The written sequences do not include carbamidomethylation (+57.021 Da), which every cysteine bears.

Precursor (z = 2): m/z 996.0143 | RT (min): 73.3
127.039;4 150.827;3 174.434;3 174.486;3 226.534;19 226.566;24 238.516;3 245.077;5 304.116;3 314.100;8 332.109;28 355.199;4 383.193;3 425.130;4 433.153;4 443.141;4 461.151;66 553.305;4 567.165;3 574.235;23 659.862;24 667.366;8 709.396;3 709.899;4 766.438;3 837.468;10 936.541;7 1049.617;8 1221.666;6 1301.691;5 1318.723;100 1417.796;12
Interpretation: [Acetyl]-SSDEIVPGDIVAVNHAGIR
Match confidence: 99%
Not ruled out: none found
Formula: C85H139N25O30
Theoretical neutral mass: 1990.0120 Da
Mass error: +1.0 ppm
Intensity explained: 82%
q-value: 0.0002
Protein: Uncharacterized protein (FOMPIDRAFT_1121847, S8FR84)
Precursor neutral mass: 1990.014 Da
Peak annotations:
127.039;4(unknown) 150.827;3(unknown) 174.434;3(unknown) 174.486;3(unknown) 226.534;19(unknown) 226.566;24(unknown) 238.516;3(unknown) 245.077;5(int DE) 304.116;3(a3) 314.100;8(b3-H2O) 332.109;28(b3) 355.199;4(unknown) 383.193;3(int PGDI) 425.130;4(unknown) 433.153;4(a4) 443.141;4(b4-H2O) 461.151;66(b4) 553.305;4(unknown) 567.165;3(unknown) 574.235;23(b5) 659.862;24(y13++) 667.366;8(y6) 709.396;3(y14++) 709.899;4(y14++ 13C) 766.438;3(y7) 837.468;10(y8) 936.541;7(y9) 1049.617;8(y10) 1221.666;6(y12) 1301.691;5(y13-NH3) 1318.723;100(y13) 1417.796;12(y14)

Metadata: The origin of the sample is Fomitopsis pinicola. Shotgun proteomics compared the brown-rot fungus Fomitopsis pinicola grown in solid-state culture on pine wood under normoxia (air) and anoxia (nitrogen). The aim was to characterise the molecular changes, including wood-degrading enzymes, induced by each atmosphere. The enzyme used for digestion was trypsin. The instrument in this experiment was Orbitrap Exploris 480.